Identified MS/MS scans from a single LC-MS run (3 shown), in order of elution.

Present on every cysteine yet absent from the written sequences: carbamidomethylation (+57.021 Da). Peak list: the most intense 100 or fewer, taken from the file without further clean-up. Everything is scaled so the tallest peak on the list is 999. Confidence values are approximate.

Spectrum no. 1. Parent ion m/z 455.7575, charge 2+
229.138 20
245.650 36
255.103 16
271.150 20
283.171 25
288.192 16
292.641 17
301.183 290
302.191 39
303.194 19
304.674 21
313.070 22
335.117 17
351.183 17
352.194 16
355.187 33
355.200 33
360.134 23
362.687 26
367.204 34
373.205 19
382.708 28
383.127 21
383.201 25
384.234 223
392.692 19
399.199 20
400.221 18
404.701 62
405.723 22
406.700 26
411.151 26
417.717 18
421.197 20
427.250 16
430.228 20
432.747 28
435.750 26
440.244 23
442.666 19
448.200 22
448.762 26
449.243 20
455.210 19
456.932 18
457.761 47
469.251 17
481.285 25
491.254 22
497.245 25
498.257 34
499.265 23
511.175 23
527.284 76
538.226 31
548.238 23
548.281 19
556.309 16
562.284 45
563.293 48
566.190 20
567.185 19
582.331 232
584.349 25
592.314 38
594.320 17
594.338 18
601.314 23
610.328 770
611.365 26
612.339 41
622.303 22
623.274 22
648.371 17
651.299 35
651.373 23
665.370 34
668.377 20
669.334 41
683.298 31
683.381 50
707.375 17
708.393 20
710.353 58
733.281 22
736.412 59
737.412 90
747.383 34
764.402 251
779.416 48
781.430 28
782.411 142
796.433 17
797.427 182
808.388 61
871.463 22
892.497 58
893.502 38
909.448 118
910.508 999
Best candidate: LNRPEPGK
Confidence in the match: firm
Molecular formula: C39H67N13O12 | Monoisotopic mass: 909.5032 Da | Precursor mass error: -3.0 ppm | Stretches of unproven order: none
Identified fragments: 301.18 [y3+]; 367.20 [b3-NH3+]; 382.71 [b7++]; 383.20 [int(RPE)]; 384.23 [b3+]; 430.23 [y4+]; 481.29 [b4+]; 497.25 [int(NRPE)]; 527.28 [y5+]; 582.33 [a5+]; 592.31 [b5-H2O+]; 610.33 [b5+]; 665.37 [y6-H2O+]; 683.38 [y6+]; 707.38 [b6+]; 736.41 [a7+]; 747.38 [b7-NH3+]; 764.40 [b7+]; 779.42 [y7-H2O+]; 797.43 [y7+]; 910.51 [precursor+]

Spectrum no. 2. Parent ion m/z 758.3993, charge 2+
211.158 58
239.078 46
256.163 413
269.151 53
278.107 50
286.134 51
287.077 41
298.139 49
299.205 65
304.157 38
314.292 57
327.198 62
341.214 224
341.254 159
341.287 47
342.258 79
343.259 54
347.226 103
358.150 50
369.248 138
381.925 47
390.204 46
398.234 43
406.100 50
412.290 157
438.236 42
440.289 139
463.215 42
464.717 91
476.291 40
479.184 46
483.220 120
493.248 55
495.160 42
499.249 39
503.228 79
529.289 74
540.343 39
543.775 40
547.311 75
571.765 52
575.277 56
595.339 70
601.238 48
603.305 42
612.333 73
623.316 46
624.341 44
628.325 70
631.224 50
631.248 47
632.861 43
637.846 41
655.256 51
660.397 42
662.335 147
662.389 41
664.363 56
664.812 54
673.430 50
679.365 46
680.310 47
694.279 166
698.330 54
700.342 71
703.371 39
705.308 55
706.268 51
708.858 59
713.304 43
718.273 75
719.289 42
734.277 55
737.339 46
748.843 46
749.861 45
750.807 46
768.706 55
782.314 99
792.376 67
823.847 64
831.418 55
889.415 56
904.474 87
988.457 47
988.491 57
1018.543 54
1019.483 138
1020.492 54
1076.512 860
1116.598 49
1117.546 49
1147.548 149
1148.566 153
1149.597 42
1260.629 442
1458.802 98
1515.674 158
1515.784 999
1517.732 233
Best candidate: VGVIAGDLQ(deam)DAESLK
Confidence in the match: firm
Molecular formula: C65H110N16O25 | Monoisotopic mass: 1514.7828 Da | Precursor mass error: +0.8 ppm | Stretches of unproven order: G2-V3, L8-Q9, A11-E12, S13-K15
Identified fragments: 256.16 [b3+]; 341.25 [a4+]; 342.26 [a4+ isotope]; 347.23 [y3+]; 369.25 [b4+]; 412.29 [a5+]; 440.29 [b5+]; 529.29 [y5-H2O+]; 547.31 [y5+]; 612.33 [b7+]; 662.34 [y6+]; 700.34 [y14-NH3++]; 708.86 [y14++]; 904.47 [y8+]; 1019.48 [y9+]; 1020.49 [y9+ isotope]; 1076.51 [y10+]; 1147.55 [y11+]; 1260.63 [y12+]; 1515.78 [precursor+]

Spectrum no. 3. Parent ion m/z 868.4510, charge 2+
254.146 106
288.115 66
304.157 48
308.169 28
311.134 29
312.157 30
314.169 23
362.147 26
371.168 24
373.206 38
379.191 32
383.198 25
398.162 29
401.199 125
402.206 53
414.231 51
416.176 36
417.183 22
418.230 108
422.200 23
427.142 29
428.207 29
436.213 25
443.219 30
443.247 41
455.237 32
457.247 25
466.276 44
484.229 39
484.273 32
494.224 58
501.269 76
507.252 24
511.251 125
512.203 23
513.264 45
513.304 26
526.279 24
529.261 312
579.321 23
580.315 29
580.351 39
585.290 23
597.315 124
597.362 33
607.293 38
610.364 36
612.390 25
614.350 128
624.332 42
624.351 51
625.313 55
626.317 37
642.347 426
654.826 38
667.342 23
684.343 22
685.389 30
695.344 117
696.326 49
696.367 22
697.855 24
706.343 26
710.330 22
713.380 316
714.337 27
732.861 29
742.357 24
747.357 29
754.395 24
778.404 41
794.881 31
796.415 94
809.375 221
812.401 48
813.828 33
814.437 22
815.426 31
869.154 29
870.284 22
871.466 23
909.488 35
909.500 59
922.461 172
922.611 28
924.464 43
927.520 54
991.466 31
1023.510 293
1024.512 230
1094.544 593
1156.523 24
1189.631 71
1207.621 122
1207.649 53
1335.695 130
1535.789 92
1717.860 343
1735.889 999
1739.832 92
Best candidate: LSAEQIATLNDYLER
Confidence in the match: firm
Molecular formula: C75H122N20O27 | Monoisotopic mass: 1734.8788 Da | Precursor mass error: +5.0 ppm | Stretches of unproven order: L1-S2, Y12-L13, E14-R15
Identified fragments: 254.15 [b3-H2O+]; 304.16 [y2+]; 373.21 [a4+]; 383.20 [b4-H2O+]; 401.20 [b4+]; 402.21 [b4+ isotope]; 414.23 [int(QIAT)]; 416.18 [int(SAEQ)]; 501.27 [a5+]; 511.25 [b5-H2O+]; 529.26 [b5+]; 580.32 [y4+]; 614.35 [a6+]; 624.33 [b6-H2O+]; 625.31 [b6-NH3+]; 626.32 [b6-NH3+ isotope]; 642.35 [b6+]; 685.39 [a7+]; 695.34 [y5+]; 696.37 [b7-NH3+]; 713.38 [b7+]; 732.86 [y12++]; 796.42 [b8-H2O+]; 809.38 [y6+]; 814.44 [b8+]; 909.50 [b9-H2O+]; 922.46 [y7+]; 927.52 [b9+]; 1023.51 [y8+]; 1024.51 [y8+ isotope]; 1094.54 [y9+]; 1189.63 [y10-H2O+]; 1207.62 [y10+]; 1335.70 [y11+]; 1535.79 [y13+]; 1735.89 [precursor+]

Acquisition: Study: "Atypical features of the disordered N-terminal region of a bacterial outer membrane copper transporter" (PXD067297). The sample is from Caulobacter vibrioides NA1000. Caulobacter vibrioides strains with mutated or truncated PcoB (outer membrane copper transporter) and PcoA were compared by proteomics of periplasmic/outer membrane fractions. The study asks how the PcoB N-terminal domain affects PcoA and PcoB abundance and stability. Recorded for this sample: strain: NA1000; medium: PYE. The peptides result from digestion with trypsin. Source instrument: timsTOF Pro.